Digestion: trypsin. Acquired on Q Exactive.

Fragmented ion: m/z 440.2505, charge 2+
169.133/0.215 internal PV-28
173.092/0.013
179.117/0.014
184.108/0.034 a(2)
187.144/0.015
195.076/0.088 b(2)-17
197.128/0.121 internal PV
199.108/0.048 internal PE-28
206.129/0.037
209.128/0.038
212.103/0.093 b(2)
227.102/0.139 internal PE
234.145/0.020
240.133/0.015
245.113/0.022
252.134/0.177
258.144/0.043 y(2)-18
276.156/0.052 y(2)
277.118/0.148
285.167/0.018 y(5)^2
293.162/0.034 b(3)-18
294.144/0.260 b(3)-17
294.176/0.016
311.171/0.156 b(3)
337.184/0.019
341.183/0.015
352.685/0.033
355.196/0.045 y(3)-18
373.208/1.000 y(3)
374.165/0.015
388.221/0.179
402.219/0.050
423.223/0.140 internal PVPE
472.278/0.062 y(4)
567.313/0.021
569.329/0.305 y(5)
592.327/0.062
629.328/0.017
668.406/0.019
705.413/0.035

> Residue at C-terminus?
Lysine [K].

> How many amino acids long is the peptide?
8 residues in total.

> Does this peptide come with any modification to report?
No modification to report.

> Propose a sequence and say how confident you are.
  NPVPVPEK: 0.99

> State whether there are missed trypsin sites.
No site was missed.

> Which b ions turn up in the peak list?
b2 and b3.